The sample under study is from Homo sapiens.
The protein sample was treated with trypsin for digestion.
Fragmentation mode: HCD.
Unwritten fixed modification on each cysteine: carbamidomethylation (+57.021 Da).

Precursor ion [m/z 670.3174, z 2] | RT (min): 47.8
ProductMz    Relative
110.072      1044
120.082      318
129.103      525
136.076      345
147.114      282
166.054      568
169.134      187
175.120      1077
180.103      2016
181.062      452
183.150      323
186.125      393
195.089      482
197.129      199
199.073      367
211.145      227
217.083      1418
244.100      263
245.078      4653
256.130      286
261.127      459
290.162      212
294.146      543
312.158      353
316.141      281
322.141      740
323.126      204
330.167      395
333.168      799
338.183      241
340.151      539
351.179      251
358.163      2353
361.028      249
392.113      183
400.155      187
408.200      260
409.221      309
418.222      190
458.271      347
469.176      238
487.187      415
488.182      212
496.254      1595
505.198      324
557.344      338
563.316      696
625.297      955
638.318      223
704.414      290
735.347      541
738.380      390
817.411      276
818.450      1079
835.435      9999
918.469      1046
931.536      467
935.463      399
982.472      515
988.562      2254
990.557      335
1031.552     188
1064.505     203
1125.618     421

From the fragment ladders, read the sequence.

The precursor's neutral mass is 1338.620 Da, given m/z 670.3174 and charge 2+.

y series, reading in from the C-terminus, initial value water plus a proton (19.018):
y1 175.120: +156.102 = R
y2 338.183: +163.063 = Y
y3 409.221: +71.038 = A
y4 496.254: +87.033 = S
y5 625.297: +129.043 = E
y6 738.380: +113.083 = L/I
y7 835.435: +97.055 = P
y8 982.472: +147.037 = M(+15.99)
Difference between MH+ and the last y ion: 357.16 = a stretch of undetermined residues

With a proton (1.007) as the starting point, the b ladder from the N-terminus reads:
b2 245.078: +244.071 = perhaps D + E, or M(+15.99) + P (order unknown)
b3 358.163: +113.085 = L/I
b4 505.198: +147.035 = M(+15.99)

That gives [244.071]LM[Oxidation]PLESAYR; these steps do not settle the rest. I and L are not distinguished.

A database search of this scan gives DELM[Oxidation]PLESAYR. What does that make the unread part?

DE accounts for the 244.071 gap (calc. 244.070).
Total: 1338.613 Da calculated, 1338.620 Da from the precursor.

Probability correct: 0.99
Interpreted peaks: 136.076 = imm. Y, 175.120 = y1, 183.150 = int PL-CO, 211.145 = int PL, 217.083 = a2, 245.078 = b2, 261.127 = int LM[Oxidation], 322.141 = int SAY, 330.167 = a3, 338.183 = y2, 340.151 = b3-H2O, 358.163 = b3, 409.221 = y3, 418.222 = y7++, 487.187 = b4-H2O, 496.254 = y4, 505.198 = b4, 625.297 = y5, 638.318 = p-CH4SO++, 738.380 = y6, 835.435 = y7, 918.469 = y8-CH4SO, 982.472 = y8, 1031.552 = y9-CH4SO